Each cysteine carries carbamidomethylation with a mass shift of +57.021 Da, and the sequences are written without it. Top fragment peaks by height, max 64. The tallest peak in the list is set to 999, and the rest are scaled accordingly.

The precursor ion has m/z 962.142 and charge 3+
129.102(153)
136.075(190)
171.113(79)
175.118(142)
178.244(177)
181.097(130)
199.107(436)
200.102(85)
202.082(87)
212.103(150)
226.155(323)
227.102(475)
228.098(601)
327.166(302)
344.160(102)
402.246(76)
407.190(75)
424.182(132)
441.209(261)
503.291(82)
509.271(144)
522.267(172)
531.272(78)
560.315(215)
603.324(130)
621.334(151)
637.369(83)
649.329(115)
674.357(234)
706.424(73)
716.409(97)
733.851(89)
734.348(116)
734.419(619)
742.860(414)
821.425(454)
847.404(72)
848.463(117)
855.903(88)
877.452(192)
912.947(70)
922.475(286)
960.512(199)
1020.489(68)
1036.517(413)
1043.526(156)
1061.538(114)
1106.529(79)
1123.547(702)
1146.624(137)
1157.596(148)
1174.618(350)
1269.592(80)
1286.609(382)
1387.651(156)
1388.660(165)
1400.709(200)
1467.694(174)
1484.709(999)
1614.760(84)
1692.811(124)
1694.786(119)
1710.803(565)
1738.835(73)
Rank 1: (+26)-SNVNPKPNPSLPEPTYSNTFNGTGGIR
Confidence: high
Mods: an acetaldehyde adduct on the N-terminus; Monoisotopic mass: 2883.4151 Da; Neutral mass: 2883.404 Da; Residues the ladder does not order: S1-N2, P5-N8, P9-S10, P12-E13, G24-I26
Peaks accounted for:
136.075 Y immonium
171.113 internal GI
175.118 y1
181.097 internal PT-H2O
199.107 internal PT
200.102 a2
202.082 internal SN
212.103 internal NP
226.155 internal PK
227.102 internal PE
228.098 b2
327.166 b3
402.246 y4
424.182 b4-NH3
441.209 b4
503.291 y5
509.271 internal PNPSL
522.267 b10-H2O^2
531.272 b10^2
560.315 y6
621.334 internal PKPNPS
649.329 b6-NH3
674.357 y7
733.851 y14-H2O^2
734.348 y14-NH3^2
742.860 y14^2
821.425 y8
855.903 y16^2
877.452 b8
922.475 y9
1036.517 y10
1043.526 b10-H2O
1061.538 b10
1106.529 y11-NH3
1123.547 y11
1146.624 a11
1157.596 b11-NH3
1174.618 b11
1269.592 y12-NH3
1286.609 y12
1387.651 y13
1388.660 y13 13C
1400.709 b13
1467.694 y14-NH3
1484.709 y14
1710.803 y16

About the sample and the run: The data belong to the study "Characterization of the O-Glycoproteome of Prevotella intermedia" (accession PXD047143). Origin (species): Prevotella intermedia ATCC 25611 = DSM 20706. Conditions of this sample: strain: ATCC 25611. The peptides come from proteins digested with trypsin. The mass spectrometer used for acquisition was Orbitrap Fusion Lumos.